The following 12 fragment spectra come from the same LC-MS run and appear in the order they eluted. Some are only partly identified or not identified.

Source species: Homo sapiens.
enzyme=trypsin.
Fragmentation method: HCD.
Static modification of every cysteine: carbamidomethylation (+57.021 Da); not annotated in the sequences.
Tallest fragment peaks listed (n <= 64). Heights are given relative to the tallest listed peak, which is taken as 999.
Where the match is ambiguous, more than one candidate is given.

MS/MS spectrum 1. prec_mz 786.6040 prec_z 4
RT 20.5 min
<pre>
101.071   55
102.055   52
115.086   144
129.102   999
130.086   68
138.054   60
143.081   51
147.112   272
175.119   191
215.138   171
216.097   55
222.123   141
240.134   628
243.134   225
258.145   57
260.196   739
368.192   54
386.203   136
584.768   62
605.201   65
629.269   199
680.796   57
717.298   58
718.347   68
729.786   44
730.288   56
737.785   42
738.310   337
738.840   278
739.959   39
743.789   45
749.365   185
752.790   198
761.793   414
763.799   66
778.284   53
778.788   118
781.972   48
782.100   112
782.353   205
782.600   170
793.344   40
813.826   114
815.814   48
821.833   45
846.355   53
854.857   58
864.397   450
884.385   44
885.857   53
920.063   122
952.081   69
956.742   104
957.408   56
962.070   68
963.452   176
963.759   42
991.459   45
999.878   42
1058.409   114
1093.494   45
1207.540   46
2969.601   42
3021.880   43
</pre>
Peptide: EKQSEDTNTESKESDTKNEVN(+0.98)GTSEDIK
Match confidence: high
Ion assignments:
  101.071 immonium Q
  102.055 a1
  129.102 y1-H2O
  130.086 y1-NH3
  147.112 y1
  216.097 internal QS
  240.134 b2-H2O
  258.145 b2
  260.196 y2
  368.192 b3-H2O
  386.203 b3
  680.796 b12-NH3++
  717.298 b6
  718.347 y13++
  749.365 y7
  782.100 precursor-H2O++++
  782.353 precursor-NH3++++
  782.600 precursor-NH3++++ 13C
  854.857 b15++
  864.397 y8
  920.063 y25+++
  962.070 b26+++
  963.452 y9
  991.459 y18++

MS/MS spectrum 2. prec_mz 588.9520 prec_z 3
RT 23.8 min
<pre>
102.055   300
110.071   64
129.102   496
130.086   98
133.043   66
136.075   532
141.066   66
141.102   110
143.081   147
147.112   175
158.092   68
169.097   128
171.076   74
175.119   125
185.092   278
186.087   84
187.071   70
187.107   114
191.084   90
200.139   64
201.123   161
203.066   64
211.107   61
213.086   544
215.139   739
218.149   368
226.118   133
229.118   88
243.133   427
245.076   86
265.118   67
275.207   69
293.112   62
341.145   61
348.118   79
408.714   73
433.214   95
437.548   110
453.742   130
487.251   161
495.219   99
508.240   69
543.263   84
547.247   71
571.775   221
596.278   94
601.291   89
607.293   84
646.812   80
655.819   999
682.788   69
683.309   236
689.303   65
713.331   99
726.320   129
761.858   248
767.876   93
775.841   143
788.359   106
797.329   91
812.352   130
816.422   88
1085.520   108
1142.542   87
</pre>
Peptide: LEPDPAGPGDSKNPGDAK
Match confidence: very high
Ion assignments:
  102.055 immonium E
  129.102 y1-H2O
  130.086 y1-NH3
  141.102 internal PA-CO
  147.112 y1
  169.097 internal PA
  185.092 internal PD-CO
  187.071 internal DA
  200.139 y2-H2O
  201.123 y2-NH3
  203.066 internal DS
  213.086 internal PD
  215.139 a2
  218.149 y2
  226.118 internal PAG
  243.133 b2
  341.145 internal DPAG
  408.714 y8++
  487.251 y5
  495.219 internal PAGPGD
  508.240 y16+++
  543.263 y11++
  571.775 y12++
  601.291 y6
  607.293 y13++
  646.812 y14-H2O++
  655.819 y14++
  713.331 y15++
  761.858 y16++
  816.422 y8
  1085.520 y11
  1142.542 y12

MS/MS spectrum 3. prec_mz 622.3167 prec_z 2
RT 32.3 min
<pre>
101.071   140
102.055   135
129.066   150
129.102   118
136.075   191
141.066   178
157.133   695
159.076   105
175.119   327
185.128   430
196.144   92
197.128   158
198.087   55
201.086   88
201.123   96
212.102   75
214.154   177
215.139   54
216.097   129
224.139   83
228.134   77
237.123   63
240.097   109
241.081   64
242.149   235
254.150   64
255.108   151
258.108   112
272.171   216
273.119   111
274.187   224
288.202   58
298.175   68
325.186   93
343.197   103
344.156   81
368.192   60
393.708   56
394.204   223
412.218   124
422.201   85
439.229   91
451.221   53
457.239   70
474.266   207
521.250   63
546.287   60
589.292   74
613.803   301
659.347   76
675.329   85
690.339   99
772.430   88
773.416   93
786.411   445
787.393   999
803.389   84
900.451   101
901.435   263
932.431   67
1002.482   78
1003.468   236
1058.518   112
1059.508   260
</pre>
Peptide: ALGTNPTN(+0.98)AEVR
Match confidence: very high
Ion assignments:
  102.055 immonium E
  141.066 internal GT-H2O
  157.133 a2
  159.076 internal GT
  175.119 y1
  185.128 b2
  198.087 internal TN-H2O
  201.086 internal AE
  212.102 internal NP
  214.154 a3
  216.097 internal TN
  224.139 b3-H2O
  242.149 b3
  255.108 internal GTN-H2O
  273.119 internal GTN
  274.187 y2
  325.186 b4-H2O
  343.197 b4
  394.204 y7++
  439.229 b5-H2O
  451.221 y8++
  457.239 b5
  474.266 y4
  521.250 y10-H2O++
  589.292 y5
  613.803 precursor-NH3++
  690.339 y6
  787.393 y7
  901.435 y8
  1002.482 y9
  1059.508 y10

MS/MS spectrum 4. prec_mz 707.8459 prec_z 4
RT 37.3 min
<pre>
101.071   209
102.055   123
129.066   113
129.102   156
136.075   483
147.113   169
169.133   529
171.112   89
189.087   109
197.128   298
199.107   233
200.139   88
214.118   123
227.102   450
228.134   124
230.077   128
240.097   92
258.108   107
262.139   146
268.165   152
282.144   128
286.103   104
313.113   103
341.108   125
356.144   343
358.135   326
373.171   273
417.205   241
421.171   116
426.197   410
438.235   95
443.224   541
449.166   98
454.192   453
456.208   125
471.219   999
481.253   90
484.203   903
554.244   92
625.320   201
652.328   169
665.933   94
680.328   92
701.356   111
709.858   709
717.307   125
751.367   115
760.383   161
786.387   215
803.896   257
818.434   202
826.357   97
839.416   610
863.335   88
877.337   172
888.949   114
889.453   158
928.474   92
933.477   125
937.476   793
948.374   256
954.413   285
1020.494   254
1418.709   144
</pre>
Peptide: AGDNIPEEQPVASTPTTVSDGENKKDK with an M+1 precursor
Match confidence: high
Ion assignments:
  101.071 a2
  102.055 immonium E
  129.066 b2
  129.102 y1-H2O
  147.113 y1
  169.133 internal PV-CO
  171.112 internal VA
  189.087 internal ST
  197.128 internal PV
  199.107 internal TP
  200.139 internal NI-CO
  227.102 internal PE
  228.134 internal NI
  230.077 internal DN
  240.097 internal EQ-H2O
  258.108 internal EQ
  262.139 y2
  268.165 internal PVA
  341.108 b4-NH3
  356.144 internal PEE
  358.135 b4
  443.224 a5
  454.192 b5-NH3
  471.219 b5
  484.203 internal PEEQ
  625.320 y18+++
  652.328 y12-H2O++
  680.328 internal PEEQPV
  709.858 y13++
  760.383 y14++
  786.387 y22+++
  803.896 y15++
  818.434 y7
  826.357 b8
  839.416 y16++
  888.949 y17++
  889.453 y17++ 13C
  928.474 y18-H2O++
  937.476 y18++
  954.413 b9
  1020.494 y9
  1418.709 y13

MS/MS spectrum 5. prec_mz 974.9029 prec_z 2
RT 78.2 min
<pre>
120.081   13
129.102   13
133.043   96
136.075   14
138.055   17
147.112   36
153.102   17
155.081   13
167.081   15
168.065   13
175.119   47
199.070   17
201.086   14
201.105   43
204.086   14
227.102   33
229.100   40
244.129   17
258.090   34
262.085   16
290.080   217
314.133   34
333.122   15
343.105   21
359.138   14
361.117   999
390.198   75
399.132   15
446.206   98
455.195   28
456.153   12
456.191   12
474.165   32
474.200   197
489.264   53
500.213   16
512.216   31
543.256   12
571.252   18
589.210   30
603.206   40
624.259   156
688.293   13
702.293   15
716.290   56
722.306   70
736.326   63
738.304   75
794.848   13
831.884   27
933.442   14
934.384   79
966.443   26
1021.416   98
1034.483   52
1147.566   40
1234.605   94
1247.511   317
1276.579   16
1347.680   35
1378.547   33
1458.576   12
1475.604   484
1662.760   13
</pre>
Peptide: CEALPMPESPDAANCMR
Match confidence: very high
Ion assignments:
  133.043 a1
  175.119 y1
  201.086 internal EA
  201.105 internal PM-CO
  227.102 internal PE
  229.100 internal PM
  262.085 a2
  290.080 b2
  314.133 internal PES
  333.122 a3
  343.105 b3-H2O
  361.117 b3
  446.206 a4
  455.195 internal PMPE
  456.191 b4-H2O
  474.200 b4
  543.256 a5
  571.252 b5
  624.259 y11++
  702.293 b6
  722.306 y6
  738.304 y13++
  794.848 y14++
  934.384 y8
  1021.416 y9
  1247.511 y11
  1378.547 y12
  1458.576 y13-NH3
  1475.604 y13

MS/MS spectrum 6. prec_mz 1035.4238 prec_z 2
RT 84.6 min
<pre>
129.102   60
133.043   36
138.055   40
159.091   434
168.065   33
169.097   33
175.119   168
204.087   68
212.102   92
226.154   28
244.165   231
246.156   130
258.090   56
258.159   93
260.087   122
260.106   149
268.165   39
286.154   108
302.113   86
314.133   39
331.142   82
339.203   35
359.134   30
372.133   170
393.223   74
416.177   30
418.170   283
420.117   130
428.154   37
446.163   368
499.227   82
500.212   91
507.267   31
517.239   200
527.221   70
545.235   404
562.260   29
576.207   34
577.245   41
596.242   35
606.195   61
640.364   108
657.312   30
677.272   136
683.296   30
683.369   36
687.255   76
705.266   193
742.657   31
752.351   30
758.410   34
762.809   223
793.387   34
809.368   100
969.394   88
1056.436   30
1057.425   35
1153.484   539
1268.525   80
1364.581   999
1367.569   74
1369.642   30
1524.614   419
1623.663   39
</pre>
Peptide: SGDWVCPNPSCGNMNFAR with an M+1 precursor
Match confidence: high
Ion assignments:
  133.043 immonium C(cam)
  159.091 immonium W
  175.119 y1
  212.102 internal PN
  246.156 y2
  258.090 internal CP
  258.159 internal WV-CO
  260.087 b3
  260.106 internal VC
  286.154 internal WV
  302.113 internal DW
  359.134 internal GDW
  372.133 internal CPN
  393.223 y3
  418.170 a4
  428.154 b4-H2O
  446.163 b4
  507.267 y4
  517.239 a5
  527.221 b5-H2O
  545.235 b5
  577.245 y10++
  677.272 a6
  687.255 b6-H2O
  705.266 b6
  752.351 y6
  762.809 y13++
  809.368 y7
  969.394 y8
  1056.436 y9
  1153.484 y10
  1364.581 y12
  1524.614 y13
  1623.663 y14

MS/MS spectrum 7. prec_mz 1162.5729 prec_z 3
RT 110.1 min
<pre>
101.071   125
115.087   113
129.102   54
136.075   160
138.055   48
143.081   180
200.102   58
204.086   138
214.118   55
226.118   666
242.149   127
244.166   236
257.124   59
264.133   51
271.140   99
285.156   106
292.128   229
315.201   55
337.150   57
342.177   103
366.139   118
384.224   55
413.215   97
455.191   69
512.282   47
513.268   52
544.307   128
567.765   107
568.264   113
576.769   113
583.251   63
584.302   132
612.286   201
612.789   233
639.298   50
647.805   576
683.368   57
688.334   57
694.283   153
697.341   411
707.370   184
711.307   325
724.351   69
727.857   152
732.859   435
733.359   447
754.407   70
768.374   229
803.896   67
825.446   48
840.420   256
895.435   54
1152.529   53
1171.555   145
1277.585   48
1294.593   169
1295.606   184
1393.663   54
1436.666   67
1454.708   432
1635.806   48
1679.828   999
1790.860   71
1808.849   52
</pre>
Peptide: QYYQQPTATAAAVAAAAQPQPSVAETYYQTAPK with an M+1 precursor
Match confidence: high
Ion assignments:
  101.071 a1
  115.087 internal AA-CO
  129.102 y1-H2O
  136.075 immonium Y
  143.081 internal AA
  200.102 internal AQ
  214.118 internal AAA
  226.118 internal QP
  242.149 internal AAV
  244.166 y2
  257.124 internal QQ
  264.133 a2
  271.140 internal AAQ
  285.156 internal AAAA
  292.128 b2
  315.201 y3
  342.177 internal AAAQ
  455.191 b3
  513.268 internal PTATAA
  544.307 y5
  583.251 b4
  694.283 b5-NH3
  707.370 y6
  711.307 b5
  727.857 y13++
  840.420 y15++
  895.435 y16-H2O++
  1152.529 b10
  1171.555 y10
  1277.585 b12-NH3
  1294.593 b12
  1295.606 b12 13C
  1393.663 b13
  1454.708 y13
  1679.828 y15
  1790.860 y16-NH3

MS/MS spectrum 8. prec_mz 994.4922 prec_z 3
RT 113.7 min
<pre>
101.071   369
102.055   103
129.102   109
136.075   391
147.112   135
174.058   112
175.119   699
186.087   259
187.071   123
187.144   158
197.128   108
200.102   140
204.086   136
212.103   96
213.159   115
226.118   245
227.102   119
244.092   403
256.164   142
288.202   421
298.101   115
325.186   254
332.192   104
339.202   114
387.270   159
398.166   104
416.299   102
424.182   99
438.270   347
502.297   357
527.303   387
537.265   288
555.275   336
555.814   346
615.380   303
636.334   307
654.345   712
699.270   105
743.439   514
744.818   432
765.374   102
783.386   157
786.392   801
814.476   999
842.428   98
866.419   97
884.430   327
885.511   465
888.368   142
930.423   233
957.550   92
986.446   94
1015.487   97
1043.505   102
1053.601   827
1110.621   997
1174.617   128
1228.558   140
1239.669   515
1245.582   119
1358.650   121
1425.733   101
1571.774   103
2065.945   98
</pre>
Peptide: ESPGALVETSAGEEAQGQEGPAAAQLDVLR with an M+1 precursor
Match confidence: high
Ion assignments:
  101.071 immonium Q
  102.055 a1
  175.119 y1
  186.087 internal QG
  187.071 internal GE
  200.102 internal AQ
  213.159 internal LV
  226.118 internal PGA
  288.202 y2
  339.202 internal PGAL
  387.270 y3
  424.182 b5-H2O
  438.270 internal PGALV
  502.297 y4
  527.303 y10++
  537.265 b6-H2O
  555.275 b6
  555.814 y11++
  615.380 y5
  636.334 b7-H2O
  654.345 b7
  743.439 y6
  765.374 b8-H2O
  783.386 b8
  814.476 y7
  866.419 b9-H2O
  884.430 b9
  885.511 y8
  1053.601 y10
  1110.621 y11
  1228.558 b13
  1239.669 y12

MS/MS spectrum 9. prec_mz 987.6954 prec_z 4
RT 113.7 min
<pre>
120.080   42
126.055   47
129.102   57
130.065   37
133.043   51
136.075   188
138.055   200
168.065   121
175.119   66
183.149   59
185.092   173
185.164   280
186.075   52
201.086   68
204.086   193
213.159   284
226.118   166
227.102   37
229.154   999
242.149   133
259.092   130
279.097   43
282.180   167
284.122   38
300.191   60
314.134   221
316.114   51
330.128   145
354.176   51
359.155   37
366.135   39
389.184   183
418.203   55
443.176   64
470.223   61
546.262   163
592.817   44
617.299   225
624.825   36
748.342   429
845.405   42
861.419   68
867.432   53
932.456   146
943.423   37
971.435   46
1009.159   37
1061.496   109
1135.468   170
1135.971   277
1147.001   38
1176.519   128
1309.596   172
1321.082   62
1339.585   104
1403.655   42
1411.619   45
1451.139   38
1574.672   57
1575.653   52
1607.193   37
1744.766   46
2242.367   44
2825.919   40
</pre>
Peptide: (+42.01)-AAEEPQQQKQEPLGSDSEGVNCLAYDEAIMAQQDR
Match confidence: high
Ion assignments:
  133.043 immonium C(cam)
  136.075 immonium Y
  175.119 y1
  185.092 b2
  314.134 b3
  316.114 internal DEA
  330.128 internal AEE
  354.176 internal PQQ
  418.203 y3
  443.176 b4
  470.223 internal PLGSD
  546.262 y4
  617.299 y5
  748.342 y6
  861.419 y7
  932.456 y8
  1061.496 y9
  1176.519 y10
  1309.596 b11
  1339.585 y11
  1744.766 y31-NH3++

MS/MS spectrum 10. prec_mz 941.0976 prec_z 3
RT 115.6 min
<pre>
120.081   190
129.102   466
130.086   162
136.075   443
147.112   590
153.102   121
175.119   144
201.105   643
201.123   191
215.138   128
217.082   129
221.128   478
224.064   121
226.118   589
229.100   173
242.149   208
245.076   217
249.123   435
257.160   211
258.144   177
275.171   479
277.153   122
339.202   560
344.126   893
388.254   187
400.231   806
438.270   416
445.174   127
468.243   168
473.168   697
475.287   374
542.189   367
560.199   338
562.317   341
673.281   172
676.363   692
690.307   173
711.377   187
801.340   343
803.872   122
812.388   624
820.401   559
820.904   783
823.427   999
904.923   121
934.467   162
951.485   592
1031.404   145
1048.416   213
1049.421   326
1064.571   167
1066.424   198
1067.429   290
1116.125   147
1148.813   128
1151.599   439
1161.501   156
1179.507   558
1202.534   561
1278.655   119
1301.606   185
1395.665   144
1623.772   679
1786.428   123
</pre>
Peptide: TFTTNDSDTTIPMDESLQFNSSLQK with an M+1 precursor
Match confidence: moderate
Next best: TFTTN(+0.98)DSDTTIPMDESLQFNSSLQK, very low
The extra dalton could be deamidation or an isotope peak.
Ion assignments, assuming the first:
  120.081 immonium F
  129.102 y1-H2O
  130.086 y1-NH3
  147.112 y1
  201.105 internal PM-CO
  201.123 internal SL
  215.138 internal TI
  217.082 internal DT
  221.128 a2
  229.100 internal PM
  242.149 internal LQ
  245.076 internal DE
  249.123 b2
  257.160 y2-H2O
  258.144 y2-NH3
  275.171 y2
  344.126 internal PMD
  388.254 y3
  473.168 internal PMDE
  475.287 y4
  560.199 internal PMDES
  562.317 y5
  673.281 internal PMDESL
  676.363 y6
  803.872 y14-NH3++
  812.388 y14++
  823.427 y7
  934.467 y8-NH3
  951.485 y8
  1064.571 y9
  1066.424 b10-H2O
  1067.429 b10-H2O 13C
  1151.599 y10
  1179.507 b11-H2O
  1395.665 y12
  1623.772 y14

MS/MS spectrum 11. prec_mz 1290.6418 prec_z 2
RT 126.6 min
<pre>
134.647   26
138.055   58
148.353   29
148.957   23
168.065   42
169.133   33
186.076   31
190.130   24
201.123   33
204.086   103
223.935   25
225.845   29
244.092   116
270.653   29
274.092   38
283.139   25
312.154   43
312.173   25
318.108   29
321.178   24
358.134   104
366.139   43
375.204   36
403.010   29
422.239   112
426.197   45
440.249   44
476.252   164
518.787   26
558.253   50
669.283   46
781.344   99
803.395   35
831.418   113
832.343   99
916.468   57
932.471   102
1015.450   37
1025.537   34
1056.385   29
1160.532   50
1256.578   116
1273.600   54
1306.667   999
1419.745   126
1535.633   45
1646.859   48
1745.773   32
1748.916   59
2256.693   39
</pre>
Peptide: NENPVDYTVQIPPSTTYAITPMK with an M+1 precursor
Match confidence: high
Ion assignments:
  201.123 internal TV
  244.092 b2
  312.154 internal PVD
  358.134 b3
  375.204 y3
  426.197 internal NPVD
  476.252 y4
  669.283 b6
  832.343 b7
  1025.537 y9
  1160.532 b10
  1256.578 b11-NH3
  1273.600 b11
  1306.667 y12
  1419.745 y13
  1646.859 y15

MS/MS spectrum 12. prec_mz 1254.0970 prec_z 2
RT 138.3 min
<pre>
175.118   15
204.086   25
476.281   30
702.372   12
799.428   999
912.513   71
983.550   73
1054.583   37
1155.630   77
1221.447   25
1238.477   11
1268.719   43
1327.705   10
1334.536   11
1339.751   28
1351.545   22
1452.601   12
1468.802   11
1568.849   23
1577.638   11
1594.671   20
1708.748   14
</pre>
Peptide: ANCSDNEFTQALTAAIPPESLTR with an M+1 precursor
Match confidence: high
Ion assignments:
  175.118 y1
  476.281 y4
  702.372 y6
  799.428 y7
  912.513 y8
  983.550 y9
  1054.583 y10
  1155.630 y11
  1221.447 b11-NH3
  1238.477 b11
  1268.719 y12
  1334.536 b12-NH3
  1339.751 y13
  1351.545 b12
  1452.601 b13
  1568.849 y15
  1577.638 b15-NH3
  1594.671 b15